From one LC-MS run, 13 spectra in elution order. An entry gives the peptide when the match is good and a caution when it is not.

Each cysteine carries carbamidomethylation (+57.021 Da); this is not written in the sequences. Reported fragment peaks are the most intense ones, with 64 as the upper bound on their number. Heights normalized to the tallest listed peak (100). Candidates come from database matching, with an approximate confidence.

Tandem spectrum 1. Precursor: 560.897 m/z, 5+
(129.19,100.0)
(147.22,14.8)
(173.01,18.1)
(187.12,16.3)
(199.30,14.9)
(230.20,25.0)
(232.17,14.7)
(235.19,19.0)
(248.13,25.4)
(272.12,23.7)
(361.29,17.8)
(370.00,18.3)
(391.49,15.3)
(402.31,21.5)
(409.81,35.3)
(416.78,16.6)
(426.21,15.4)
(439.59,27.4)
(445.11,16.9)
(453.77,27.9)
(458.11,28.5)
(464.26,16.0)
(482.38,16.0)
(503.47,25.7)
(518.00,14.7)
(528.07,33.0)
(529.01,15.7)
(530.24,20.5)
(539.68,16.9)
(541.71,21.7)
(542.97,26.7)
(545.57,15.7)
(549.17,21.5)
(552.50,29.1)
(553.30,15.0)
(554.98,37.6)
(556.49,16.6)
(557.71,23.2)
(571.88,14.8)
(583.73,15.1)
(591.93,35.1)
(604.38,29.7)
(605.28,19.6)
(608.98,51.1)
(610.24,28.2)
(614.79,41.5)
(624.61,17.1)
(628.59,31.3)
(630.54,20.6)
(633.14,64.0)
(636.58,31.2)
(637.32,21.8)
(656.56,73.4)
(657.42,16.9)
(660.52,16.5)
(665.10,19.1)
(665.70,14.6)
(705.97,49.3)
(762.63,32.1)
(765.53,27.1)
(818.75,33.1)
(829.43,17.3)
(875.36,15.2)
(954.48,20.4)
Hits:
1. [Carbamyl]-TKPHCNIGTIGHVDHGKTSLTAAITK (confidence 0.45)
2. TKPHCNIGTIGHVDHGK[Carbamyl]TSLTAAITK (confidence 0.15)
3. TK[Carbamyl]PHCNIGTIGHVDHGKTSLTAAITK (confidence 0.05)
Annotation for the first candidate:
- 129.19: y(1)-18
- 147.22: y(1)
- 230.20: y(2)-18
- 248.13: y(2)
- 361.29: y(3)
- 503.47: y(5)
- 604.38: y(6)
- 636.58: y(19)^3
- 818.75: y(16)^2
- 875.36: y(17)^2 or b(16)-18^2
- 954.48: y(19)^2

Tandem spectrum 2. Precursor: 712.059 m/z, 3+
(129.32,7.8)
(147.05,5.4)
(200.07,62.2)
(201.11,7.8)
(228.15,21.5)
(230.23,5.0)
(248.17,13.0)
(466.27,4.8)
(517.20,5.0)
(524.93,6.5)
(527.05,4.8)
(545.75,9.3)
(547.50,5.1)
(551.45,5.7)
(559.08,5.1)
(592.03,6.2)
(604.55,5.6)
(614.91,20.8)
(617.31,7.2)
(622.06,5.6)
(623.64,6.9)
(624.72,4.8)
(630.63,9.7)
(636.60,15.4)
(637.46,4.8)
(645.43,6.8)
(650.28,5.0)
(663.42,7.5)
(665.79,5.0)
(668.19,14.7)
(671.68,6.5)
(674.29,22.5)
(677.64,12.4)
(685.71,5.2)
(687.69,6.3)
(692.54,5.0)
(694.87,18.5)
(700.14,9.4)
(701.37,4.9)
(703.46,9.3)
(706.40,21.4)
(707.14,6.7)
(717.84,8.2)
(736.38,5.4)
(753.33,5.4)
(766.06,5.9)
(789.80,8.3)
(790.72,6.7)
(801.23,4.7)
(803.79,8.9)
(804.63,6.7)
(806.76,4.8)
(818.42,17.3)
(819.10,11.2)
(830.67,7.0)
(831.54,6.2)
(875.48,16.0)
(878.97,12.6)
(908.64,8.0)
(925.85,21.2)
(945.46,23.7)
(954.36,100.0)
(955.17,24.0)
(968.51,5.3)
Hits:
1. NIGTIGHVDHGKTSLTAAITK (confidence 0.99)
Formula: C92H156N28O30
Stretches of unproven order: H7-H10, K12-L15, T16-I19
Annotation:
- 147.05: y(1)
- 200.07: a(2)
- 228.15: b(2)
- 230.23: y(2)-18
- 248.17: y(2)
- 545.75: y(11)^2
- 551.45: b(11)^2
- 604.55: y(6)
- 636.60: y(19)^3
- 674.29: y(20)^3
- 706.40: p-18^3
- 766.06: b(15)^2
- 789.80: y(15)^2
- 818.42: y(16)^2
- 875.48: y(17)^2
- 925.85: y(18)^2
- 954.36: y(19)^2

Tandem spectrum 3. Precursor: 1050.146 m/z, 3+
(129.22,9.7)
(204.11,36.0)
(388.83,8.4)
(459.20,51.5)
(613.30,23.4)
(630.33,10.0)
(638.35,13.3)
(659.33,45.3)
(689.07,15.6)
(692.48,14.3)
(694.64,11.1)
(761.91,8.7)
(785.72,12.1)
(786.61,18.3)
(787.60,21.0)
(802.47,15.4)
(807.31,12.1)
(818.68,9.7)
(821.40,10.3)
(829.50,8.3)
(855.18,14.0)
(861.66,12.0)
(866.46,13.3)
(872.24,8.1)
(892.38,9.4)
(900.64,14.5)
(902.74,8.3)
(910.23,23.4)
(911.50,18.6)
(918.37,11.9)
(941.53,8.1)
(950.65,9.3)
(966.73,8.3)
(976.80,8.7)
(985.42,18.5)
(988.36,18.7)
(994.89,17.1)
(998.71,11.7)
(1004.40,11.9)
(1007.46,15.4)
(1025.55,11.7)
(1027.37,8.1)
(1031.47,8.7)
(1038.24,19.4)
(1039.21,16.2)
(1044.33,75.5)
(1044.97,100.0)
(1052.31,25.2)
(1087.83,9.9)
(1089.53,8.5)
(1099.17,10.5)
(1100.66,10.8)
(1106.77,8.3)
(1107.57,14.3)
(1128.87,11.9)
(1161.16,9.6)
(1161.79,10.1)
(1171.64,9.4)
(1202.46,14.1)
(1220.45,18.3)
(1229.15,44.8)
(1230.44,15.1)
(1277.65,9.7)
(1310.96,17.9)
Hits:
1. EGNDLYHEMIESNVNKNPKEN[Deamidated]GGSAEGSK (confidence 0.50)
Annotation:
- 638.35: y(13)^2
- 692.48: y(8) or b(6)
- 807.31: y(9)
- 829.50: b(7)
- 918.37: y(10)-18
- 988.36: y(27)^3
- 994.89: b(17)^2
- 1007.46: y(28)^3
- 1044.33: p-18^3
- 1089.53: b(9)
- 1171.64: b(20)^2
- 1202.46: b(10)
- 1229.15: y(23)^2 or b(21)^2
- 1310.96: y(24)^2

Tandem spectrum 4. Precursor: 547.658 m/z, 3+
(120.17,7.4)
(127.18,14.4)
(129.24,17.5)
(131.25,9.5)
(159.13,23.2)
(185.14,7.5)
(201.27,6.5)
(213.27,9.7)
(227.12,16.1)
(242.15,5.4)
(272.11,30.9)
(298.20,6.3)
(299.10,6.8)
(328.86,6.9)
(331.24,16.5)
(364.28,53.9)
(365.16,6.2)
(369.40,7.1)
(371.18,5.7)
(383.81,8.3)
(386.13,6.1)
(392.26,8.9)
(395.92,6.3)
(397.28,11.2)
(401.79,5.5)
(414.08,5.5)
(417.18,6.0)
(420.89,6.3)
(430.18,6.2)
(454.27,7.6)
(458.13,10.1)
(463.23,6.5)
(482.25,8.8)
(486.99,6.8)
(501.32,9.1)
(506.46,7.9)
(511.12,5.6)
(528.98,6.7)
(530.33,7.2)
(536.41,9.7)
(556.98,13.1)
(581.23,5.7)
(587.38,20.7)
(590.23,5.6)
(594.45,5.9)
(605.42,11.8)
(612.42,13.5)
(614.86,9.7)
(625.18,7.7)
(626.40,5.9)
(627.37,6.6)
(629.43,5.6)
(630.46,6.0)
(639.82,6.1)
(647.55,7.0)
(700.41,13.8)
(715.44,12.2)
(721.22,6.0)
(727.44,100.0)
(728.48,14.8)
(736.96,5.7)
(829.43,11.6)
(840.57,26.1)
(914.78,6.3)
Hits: unknown

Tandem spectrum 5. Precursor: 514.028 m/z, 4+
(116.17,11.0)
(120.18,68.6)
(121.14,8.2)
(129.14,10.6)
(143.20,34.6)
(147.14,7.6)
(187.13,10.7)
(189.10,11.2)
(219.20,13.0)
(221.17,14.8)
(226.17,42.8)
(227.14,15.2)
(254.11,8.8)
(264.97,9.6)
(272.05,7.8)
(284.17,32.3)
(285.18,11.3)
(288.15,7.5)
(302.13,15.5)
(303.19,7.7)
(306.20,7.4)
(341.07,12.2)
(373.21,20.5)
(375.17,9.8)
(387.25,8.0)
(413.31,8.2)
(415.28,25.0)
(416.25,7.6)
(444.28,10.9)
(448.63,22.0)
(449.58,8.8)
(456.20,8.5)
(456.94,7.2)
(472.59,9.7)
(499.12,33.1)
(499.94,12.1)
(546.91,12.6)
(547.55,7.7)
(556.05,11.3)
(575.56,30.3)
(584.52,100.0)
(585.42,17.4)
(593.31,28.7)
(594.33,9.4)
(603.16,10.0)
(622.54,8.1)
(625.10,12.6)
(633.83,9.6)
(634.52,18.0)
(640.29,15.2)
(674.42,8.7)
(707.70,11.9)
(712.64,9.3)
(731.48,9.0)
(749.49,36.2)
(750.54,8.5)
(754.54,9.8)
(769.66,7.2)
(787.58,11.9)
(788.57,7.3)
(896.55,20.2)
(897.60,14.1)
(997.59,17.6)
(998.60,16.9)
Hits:
1. STILPQFVGITFGVHN[Deamidated]GHK (confidence 0.95)
Formula: C95H145N25O26
From protein: Small ribosomal subunit protein uS19 (rpsS, A9W4Q5)
Organism: Methylorubrum extorquens
Stretches of unproven order: S1-T2, P5-Q6, G13-V14
Annotation:
- 120.18: imm(F)
- 129.14: y(1)-18
- 147.14: y(1)
- 189.10: b(2)
- 284.17: y(2)
- 302.13: b(3)
- 341.07: y(3)
- 375.17: y(7)^2
- 387.25: a(4)
- 415.28: b(4)
- 416.25: b(4)+i
- 456.20: y(4)
- 472.59: b(9)^2
- 499.12: y(9)^2
- 556.05: y(10)^2
- 584.52: y(11)^2
- 593.31: y(5)
- 594.33: y(5)+i
- 622.54: y(17)^3 or b(6)-18
- 633.83: y(12)^2
- 640.29: b(6)
- 674.42: y(6)-18
- 707.70: y(13)^2
- 749.49: y(7)
- 750.54: y(7)+i
- 787.58: b(7)
- 788.57: b(7)+i
- 896.55: y(8)
- 897.60: y(8)+i
- 997.59: y(9)

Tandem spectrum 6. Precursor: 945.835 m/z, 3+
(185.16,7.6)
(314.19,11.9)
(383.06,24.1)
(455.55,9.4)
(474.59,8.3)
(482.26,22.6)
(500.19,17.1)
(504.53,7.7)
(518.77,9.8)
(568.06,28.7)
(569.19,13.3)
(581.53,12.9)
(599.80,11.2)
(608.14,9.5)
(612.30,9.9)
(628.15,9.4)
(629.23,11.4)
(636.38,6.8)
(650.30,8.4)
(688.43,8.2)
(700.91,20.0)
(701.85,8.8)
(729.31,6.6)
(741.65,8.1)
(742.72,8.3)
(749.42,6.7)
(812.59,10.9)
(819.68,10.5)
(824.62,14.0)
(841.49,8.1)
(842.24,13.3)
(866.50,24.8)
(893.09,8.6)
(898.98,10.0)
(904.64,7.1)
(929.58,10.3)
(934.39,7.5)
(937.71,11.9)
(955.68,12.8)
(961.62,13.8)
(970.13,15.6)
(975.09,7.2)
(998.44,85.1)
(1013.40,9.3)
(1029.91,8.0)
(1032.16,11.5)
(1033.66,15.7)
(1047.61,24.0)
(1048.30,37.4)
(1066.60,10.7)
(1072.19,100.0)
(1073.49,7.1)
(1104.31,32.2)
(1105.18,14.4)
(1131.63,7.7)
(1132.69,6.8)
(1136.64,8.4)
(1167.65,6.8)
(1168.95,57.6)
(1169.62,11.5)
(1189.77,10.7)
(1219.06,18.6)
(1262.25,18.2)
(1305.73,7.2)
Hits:
1. [Formyl]-VGESVEIVGIRPTTTTTVTGVEMFRK (confidence 0.35)
Annotation:
- 185.16: b(2)
- 314.19: b(3)
- 482.26: b(5)-18
- 500.19: b(5)
- 581.53: y(4)
- 629.23: b(6)
- 841.49: b(8)
- 866.50: y(7)
- 998.44: y(18)^2
- 1047.61: y(19)^2
- 1066.60: y(9)
- 1104.31: y(20)^2
- 1168.95: y(21)^2

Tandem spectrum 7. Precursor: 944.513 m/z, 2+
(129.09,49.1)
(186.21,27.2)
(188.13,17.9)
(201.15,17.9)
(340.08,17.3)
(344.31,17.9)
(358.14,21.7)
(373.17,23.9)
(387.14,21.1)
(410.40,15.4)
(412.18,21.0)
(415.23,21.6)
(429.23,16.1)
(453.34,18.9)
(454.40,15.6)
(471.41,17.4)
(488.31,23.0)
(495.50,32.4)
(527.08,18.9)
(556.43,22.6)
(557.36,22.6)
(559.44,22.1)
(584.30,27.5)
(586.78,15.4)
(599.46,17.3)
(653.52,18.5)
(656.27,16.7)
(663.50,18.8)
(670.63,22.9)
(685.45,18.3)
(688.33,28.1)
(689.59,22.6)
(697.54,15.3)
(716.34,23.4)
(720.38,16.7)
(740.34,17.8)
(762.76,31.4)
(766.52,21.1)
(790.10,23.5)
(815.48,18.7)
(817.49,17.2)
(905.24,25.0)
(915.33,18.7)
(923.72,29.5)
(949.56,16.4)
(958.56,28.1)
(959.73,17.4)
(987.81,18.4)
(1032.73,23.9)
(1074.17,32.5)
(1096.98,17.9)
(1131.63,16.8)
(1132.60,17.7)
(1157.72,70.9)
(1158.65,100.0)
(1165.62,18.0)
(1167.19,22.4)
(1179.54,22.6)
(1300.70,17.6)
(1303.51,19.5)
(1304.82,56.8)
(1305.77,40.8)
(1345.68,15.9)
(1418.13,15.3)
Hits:
1. EGK[Carbamyl]LLFPAINVNDSVTK (confidence 0.60)
2. [Carbamyl]-EGKLLFPAINVNDSVTK (confidence 0.25)
From protein: Adenosylhomocysteinase (ahcY, A9VYP7)
Organism: Methylorubrum extorquens
Annotation for the first candidate:
- 129.09: y(1)-18
- 358.14: b(3)
- 453.34: b(4)-18
- 471.41: b(4)
- 495.50: y(9)^2
- 556.43: a(5)
- 584.30: b(5)
- 663.50: y(6)
- 670.63: b(12)^2
- 762.76: y(7) or b(14)-18^2
- 1157.72: y(11)
- 1304.82: y(12)
- 1305.77: y(12)+i

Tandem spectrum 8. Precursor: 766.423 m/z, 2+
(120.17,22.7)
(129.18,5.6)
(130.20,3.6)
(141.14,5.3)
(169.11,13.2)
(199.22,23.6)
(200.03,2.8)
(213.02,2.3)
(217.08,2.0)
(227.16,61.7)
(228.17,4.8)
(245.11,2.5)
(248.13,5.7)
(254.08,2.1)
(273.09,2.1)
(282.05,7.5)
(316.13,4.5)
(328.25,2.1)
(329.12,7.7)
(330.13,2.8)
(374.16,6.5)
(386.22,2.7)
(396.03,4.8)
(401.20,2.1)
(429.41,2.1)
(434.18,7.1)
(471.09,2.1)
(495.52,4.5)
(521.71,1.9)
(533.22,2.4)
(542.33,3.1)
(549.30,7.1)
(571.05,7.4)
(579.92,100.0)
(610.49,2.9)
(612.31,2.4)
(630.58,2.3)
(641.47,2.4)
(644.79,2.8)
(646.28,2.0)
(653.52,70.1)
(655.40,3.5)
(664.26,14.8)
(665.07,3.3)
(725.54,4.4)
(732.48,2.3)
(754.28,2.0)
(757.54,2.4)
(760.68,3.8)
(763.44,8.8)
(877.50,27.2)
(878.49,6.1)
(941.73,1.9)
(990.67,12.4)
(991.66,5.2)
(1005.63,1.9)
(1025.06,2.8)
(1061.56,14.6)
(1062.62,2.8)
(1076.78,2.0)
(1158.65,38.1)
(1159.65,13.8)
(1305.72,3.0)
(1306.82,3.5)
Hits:
1. LLFPAINVN[Deamidated]DSVTK (confidence 0.98)
Formula: C70H114N16O22
From protein: Adenosylhomocysteinase (ahcY, A9VYP7)
Organism: Methylorubrum extorquens
Stretches of unproven order: S11-V12, T13-K14
Annotation:
- 120.17: imm(F)
- 129.18: y(1)-18
- 199.22: a(2)
- 227.16: b(2)
- 248.13: y(2)
- 374.16: b(3)
- 434.18: y(4)
- 542.33: b(5)
- 549.30: y(5)
- 579.92: y(11)^2
- 646.28: y(6)-18
- 653.52: y(12)^2
- 655.40: b(6)
- 664.26: y(6)
- 665.07: y(6)+i
- 757.54: p-18^2
- 763.44: y(7)
- 877.50: y(8)
- 878.49: y(8)+i
- 990.67: y(9)
- 991.66: y(9)+i
- 1061.56: y(10)
- 1062.62: y(10)+i
- 1158.65: y(11)
- 1159.65: y(11)+i
- 1305.72: y(12)

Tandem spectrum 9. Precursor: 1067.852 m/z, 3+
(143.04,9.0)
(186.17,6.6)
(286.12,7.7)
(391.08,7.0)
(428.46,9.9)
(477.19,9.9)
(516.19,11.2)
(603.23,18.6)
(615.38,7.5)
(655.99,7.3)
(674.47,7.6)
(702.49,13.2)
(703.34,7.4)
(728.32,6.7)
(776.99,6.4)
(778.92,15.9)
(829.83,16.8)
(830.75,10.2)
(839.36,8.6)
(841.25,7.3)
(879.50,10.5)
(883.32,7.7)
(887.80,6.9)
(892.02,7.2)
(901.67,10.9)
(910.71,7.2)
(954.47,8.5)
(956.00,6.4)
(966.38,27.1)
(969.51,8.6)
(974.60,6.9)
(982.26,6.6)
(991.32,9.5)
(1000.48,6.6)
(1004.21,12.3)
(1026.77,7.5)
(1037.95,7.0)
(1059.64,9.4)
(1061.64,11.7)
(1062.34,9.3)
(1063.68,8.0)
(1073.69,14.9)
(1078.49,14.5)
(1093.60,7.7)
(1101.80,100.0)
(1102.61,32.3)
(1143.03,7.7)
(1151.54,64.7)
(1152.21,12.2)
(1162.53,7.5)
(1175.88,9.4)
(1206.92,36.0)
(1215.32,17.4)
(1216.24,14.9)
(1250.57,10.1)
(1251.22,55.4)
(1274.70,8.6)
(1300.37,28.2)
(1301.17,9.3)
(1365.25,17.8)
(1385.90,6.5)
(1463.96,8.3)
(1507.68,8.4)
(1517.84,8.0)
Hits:
1. VASSEEVAQVGTISAN[Deamidated]GDKEIGEMIAHAMQK (confidence 0.20)
2. VASSEEVAQVGTISANGDKEIGEMIAHAMQ[Deamidated]K (confidence 0.15)
Annotation for the first candidate:
- 143.04: a(2)
- 477.19: y(4)
- 603.23: b(6)
- 674.47: a(7)
- 702.49: b(7)
- 703.34: b(7)+i
- 829.83: y(15)^2
- 883.32: b(9)-18
- 901.67: b(9)
- 966.38: y(18)^2
- 1000.48: b(10)
- 1063.68: b(22)-18^2
- 1101.80: y(21)^2
- 1151.54: y(22)^2
- 1215.32: y(23)^2
- 1300.37: y(25)^2
- 1463.96: y(28)-18^2 or b(29)^2

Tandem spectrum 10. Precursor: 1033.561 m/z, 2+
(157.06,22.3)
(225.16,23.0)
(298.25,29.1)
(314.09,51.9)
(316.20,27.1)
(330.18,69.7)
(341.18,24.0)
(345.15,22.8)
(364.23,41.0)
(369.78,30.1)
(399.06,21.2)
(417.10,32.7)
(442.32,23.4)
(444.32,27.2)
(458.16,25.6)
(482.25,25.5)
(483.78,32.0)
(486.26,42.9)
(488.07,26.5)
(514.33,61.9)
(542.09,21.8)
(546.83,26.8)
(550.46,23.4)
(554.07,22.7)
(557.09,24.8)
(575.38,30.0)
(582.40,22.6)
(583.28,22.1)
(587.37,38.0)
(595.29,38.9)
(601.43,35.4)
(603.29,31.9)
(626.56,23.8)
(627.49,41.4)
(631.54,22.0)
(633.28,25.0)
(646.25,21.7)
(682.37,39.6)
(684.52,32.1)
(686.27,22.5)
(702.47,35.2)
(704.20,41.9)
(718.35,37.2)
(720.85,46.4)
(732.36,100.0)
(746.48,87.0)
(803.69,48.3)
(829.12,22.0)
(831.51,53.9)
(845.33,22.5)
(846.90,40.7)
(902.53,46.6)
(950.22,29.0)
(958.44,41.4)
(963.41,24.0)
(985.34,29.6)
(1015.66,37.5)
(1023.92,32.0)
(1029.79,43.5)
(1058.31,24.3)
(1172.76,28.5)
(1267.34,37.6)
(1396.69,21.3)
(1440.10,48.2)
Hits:
1. AIEAELGPIDVLVN[Deamidated]NAGITR (confidence 0.80)
2. AIEAELGPIDVLVNN[Deamidated]AGITR (confidence 0.10)
From protein: Acetoacetyl-CoA reductase (phbB, A0A1S1P0X8)
Organism: Methylorubrum extorquens
Annotation for the first candidate:
- 157.06: a(2) or y(1)-18
- 314.09: b(3)
- 514.33: b(5)
- 627.49: b(6)
- 631.54: y(6)
- 684.52: b(7)
- 720.85: y(14)^2
- 746.48: y(7)
- 845.33: y(8)
- 958.44: y(9)
- 1172.76: y(11)
- 1440.10: y(14)

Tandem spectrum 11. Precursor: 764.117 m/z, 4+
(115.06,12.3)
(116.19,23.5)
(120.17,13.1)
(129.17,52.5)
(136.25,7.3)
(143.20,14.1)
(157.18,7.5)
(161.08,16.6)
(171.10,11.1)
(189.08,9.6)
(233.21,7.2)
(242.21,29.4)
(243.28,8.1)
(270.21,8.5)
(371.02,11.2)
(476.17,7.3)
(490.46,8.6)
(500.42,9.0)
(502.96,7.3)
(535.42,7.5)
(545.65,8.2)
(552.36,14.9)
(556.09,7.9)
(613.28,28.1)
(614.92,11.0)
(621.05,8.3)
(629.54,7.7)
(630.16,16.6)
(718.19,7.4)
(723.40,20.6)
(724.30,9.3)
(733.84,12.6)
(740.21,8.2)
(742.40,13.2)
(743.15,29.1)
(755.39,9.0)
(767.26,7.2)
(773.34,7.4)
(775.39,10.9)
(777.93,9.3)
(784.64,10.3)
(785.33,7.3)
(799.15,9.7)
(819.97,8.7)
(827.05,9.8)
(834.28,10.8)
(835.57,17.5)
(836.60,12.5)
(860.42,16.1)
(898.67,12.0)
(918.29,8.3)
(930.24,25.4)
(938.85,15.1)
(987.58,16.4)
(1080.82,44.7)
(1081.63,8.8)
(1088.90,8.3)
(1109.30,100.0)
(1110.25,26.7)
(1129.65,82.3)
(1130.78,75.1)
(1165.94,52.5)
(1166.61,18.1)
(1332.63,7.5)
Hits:
1. STN[Deamidated]GDTFLGGEDFDNRVVEYLTAEFKK (confidence 0.55)
Annotation:
- 120.17: imm(F)
- 129.17: y(1)-18
- 136.25: imm(Y)
- 161.08: a(2)
- 171.10: b(2)-18
- 189.08: b(2)
- 476.17: b(5)
- 500.42: y(8)^2
- 723.40: y(6)
- 799.15: y(13)^2
- 860.42: y(22)^3
- 898.67: y(23)^3
- 930.24: y(15)^2
- 987.58: y(16)^2
- 1080.82: y(18)^2
- 1109.30: y(19)^2
- 1165.94: b(21)^2 or y(20)^2

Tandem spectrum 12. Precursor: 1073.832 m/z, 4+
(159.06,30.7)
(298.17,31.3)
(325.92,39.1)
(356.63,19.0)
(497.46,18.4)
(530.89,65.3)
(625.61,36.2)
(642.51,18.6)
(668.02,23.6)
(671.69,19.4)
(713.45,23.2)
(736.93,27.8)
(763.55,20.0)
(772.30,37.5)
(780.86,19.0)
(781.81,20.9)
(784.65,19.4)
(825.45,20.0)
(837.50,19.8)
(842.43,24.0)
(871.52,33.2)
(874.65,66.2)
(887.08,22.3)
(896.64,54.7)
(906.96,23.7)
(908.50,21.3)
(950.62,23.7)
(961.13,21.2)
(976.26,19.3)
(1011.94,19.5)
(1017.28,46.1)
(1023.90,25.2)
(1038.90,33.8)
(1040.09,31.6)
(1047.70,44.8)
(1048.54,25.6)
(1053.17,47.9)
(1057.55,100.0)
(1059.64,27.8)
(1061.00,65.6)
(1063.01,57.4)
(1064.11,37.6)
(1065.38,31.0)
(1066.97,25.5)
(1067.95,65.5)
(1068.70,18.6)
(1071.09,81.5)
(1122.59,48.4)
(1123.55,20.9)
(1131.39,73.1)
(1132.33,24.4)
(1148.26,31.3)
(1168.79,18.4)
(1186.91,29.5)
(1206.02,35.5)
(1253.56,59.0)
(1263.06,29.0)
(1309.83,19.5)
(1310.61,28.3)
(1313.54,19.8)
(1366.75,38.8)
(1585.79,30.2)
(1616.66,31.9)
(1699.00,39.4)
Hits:
1. RTALAQALAPEPDILLLDEPTNHLDLPAIEWLESELKR isolated at M+1 (confidence 0.80)
2. RTALAQALAPEPDILLLDEPTN[Deamidated]HLDLPAIEWLESELKR (confidence 0.10)
Annotation for the first candidate:
- 159.06: imm(W)
- 356.63: b(7)^2
- 497.46: b(10)^2
- 530.89: y(8)^2
- 668.02: b(13)^2
- 780.86: b(15)^2
- 825.45: b(8)
- 837.50: b(16)^2
- 874.65: y(7)
- 896.64: b(9)
- 906.96: y(15)^2
- 1057.55: y(27)^3
- 1122.59: b(11)
- 1123.55: b(11)+i
- 1131.39: y(19)^2
- 1186.91: y(20)-18^2
- 1253.56: y(21)^2
- 1309.83: y(22)^2
- 1585.79: y(27)^2
- 1616.66: b(30)^2
- 1699.00: y(14)

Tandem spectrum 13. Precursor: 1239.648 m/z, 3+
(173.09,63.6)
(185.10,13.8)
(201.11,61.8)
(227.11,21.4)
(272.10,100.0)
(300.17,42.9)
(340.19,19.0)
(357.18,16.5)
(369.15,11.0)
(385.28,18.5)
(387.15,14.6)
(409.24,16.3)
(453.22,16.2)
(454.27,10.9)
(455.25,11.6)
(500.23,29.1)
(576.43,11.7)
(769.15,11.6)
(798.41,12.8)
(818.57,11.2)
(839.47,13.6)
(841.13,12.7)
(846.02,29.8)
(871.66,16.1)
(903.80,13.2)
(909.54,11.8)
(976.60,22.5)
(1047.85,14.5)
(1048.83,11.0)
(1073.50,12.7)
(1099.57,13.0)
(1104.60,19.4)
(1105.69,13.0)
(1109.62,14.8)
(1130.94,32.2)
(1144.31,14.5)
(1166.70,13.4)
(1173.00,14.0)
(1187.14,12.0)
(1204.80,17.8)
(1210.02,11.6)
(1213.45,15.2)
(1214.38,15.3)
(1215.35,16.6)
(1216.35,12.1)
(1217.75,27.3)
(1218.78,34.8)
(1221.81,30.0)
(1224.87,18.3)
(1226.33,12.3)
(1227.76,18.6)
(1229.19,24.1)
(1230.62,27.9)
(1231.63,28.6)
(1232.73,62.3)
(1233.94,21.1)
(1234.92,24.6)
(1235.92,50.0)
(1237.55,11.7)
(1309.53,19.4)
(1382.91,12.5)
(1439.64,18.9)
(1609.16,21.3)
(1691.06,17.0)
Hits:
1. SLALDPEILFLDEPTSGLDPIGAGEFDDLVSTLKK isolated at M+1 (confidence 0.90)
Formula: C168H267N37O57
Stretches of unproven order: S1-L2, P6-I8, L11-E13, P14-S16, G17-V30, S31-K35
Annotation:
- 173.09: a(2)
- 201.11: b(2)
- 272.10: b(3)
- 357.18: a(4)
- 385.28: b(4)
- 500.23: b(5)
- 576.43: y(5)
- 839.47: b(8)
- 871.66: b(16)^2
- 1099.57: b(10)
- 1130.94: y(22)^2
- 1309.53: y(25)^2 or b(12)-18
- 1382.91: y(26)^2
- 1609.16: y(30)^2

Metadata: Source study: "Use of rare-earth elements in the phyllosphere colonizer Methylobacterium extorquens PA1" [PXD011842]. organism=Methylorubrum extorquens PA1. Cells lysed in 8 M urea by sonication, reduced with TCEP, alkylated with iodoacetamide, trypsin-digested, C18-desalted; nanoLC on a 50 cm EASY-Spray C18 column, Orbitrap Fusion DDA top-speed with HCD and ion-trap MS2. Protease: trypsin. Instrument: Orbitrap Fusion (fragmentation by HCD). Fragments were measured at unit resolution, so match them within 0.5 m/z.